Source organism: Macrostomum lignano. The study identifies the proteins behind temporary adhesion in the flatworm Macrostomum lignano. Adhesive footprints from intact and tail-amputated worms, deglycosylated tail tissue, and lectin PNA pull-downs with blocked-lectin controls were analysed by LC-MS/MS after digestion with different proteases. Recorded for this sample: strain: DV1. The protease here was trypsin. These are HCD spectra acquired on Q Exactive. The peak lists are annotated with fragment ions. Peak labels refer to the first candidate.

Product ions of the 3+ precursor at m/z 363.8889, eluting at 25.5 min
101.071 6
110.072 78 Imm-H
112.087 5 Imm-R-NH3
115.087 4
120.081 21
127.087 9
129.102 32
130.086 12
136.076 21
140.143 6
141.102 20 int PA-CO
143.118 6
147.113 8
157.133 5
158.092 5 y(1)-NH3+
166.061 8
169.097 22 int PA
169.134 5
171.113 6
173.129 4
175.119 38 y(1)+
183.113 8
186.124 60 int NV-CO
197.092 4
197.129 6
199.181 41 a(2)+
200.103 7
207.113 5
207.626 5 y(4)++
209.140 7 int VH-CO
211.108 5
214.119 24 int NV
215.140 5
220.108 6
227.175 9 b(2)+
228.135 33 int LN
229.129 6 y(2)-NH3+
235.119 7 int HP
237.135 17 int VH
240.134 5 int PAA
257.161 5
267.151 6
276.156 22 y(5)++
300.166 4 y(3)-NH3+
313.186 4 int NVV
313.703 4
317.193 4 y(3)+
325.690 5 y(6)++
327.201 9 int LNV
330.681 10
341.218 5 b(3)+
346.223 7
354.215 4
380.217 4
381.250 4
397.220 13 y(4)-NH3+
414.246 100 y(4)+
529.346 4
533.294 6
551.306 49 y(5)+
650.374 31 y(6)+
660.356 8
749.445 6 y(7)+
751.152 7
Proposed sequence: LLNVVHPAAR (confidence 0.99)
Molecular formula: C49H84N16O12
Intensity explained: 70%
Bond coverage: 7 of 9
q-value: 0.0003
Order not shown by the fragments: none